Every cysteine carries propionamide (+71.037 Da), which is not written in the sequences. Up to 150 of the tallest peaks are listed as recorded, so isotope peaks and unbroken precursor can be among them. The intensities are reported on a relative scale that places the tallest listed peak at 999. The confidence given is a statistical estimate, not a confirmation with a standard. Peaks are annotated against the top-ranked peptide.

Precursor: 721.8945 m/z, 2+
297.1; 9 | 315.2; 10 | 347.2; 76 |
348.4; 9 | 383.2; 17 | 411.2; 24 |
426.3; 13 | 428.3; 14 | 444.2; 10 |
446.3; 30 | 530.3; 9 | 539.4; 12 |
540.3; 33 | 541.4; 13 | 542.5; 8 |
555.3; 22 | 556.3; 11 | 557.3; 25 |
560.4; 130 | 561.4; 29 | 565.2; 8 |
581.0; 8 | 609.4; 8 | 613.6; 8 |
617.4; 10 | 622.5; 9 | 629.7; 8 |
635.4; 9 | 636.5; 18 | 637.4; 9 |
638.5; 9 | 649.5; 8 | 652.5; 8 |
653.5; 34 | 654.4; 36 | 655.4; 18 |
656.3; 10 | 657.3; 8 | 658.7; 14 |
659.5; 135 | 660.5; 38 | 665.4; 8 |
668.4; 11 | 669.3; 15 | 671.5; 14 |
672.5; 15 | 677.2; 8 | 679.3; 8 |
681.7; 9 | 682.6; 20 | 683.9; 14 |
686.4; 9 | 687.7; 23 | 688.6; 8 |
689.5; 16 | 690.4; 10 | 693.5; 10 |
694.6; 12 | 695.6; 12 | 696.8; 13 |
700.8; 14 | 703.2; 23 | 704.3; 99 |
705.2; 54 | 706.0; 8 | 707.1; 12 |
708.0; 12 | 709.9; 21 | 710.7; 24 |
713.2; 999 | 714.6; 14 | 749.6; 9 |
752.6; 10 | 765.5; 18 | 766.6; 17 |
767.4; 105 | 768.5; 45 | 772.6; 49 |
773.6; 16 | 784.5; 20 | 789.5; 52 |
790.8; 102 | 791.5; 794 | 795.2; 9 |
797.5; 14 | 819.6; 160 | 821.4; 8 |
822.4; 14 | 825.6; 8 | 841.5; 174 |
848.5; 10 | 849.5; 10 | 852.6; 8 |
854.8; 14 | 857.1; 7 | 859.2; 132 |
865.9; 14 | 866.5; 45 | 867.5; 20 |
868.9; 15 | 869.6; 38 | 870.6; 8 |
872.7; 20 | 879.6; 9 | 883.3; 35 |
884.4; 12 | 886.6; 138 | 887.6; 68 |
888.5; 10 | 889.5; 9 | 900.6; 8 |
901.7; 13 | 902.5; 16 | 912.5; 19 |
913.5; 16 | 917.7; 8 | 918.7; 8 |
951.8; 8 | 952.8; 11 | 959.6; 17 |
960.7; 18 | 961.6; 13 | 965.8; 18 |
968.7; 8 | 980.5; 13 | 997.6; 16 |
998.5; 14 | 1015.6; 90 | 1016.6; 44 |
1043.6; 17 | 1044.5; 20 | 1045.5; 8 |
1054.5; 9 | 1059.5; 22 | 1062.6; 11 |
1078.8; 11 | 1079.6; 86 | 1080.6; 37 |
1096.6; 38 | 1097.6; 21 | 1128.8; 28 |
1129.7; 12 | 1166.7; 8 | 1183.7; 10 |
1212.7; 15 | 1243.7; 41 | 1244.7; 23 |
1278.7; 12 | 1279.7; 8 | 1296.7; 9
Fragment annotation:
| m/z | ion |
|---|---|
| 713.2 | parent-18(2+) |
| 886.6 | y(8) |
| 659.5 | y(6) |
| 560.4 | y(5) |
| 767.4 | b(7)-17 |
| 1015.6 | y(9) |
| 1079.6 | b(10)-17 |
| 347.2 | y(3) |
| 887.6 | y(8)+i |
| 772.6 | y(7) |
| 866.5 | b(8)-17 |
| 768.5 | b(7)-17+i |
| 1016.6 | y(9)+i |
| 1243.7 | y(11) |
| 660.5 | y(6)+i |
| 869.6 | y(8)-17 |
| 1096.6 | b(10) |
| 1080.6 | b(10)-17+i |
| 654.4 | b(6)-17 |
| 540.3 | b(5)-17 |
| 446.3 | y(4) |
| 561.4 | y(5)+i |
| 1128.8 | y(10) |
| 557.3 | b(5) |
| 411.2 | b(4)-17 |
| 1244.7 | y(11)+i |
| 1097.6 | b(10)+i |
| 867.5 | b(8)-17+i |
| 784.5 | b(7) |
| 655.4 | b(6)-17+i |
| 773.6 | y(7)+i |
| 541.4 | b(5)-17+i |
| 1129.7 | y(10)+i |
| 870.6 | y(8)-17+i |
Best match: QADLENLVNVSIK
Probability: 0.99
Also possible: none found
PTMs: none
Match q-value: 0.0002
Stretches of unproven order: Q1-A2, S11-K13

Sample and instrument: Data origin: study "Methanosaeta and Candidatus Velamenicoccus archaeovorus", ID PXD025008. Sample details: run type: fraction series; organism: Methanosaeta and Candidatus Velamenicoccus archaeovorus (enrichment culture); material: cells; medium: methanogenic medium with limonene as carbon source; extract: 10 000 S pellet (10kS cells); fraction: gel slice 02. The sample was digested using trypsin. Acquisition details: instrument LTQ Orbitrap Velos, fragmentation CID. Fragment masses are of low resolution, good to about 0.5 m/z.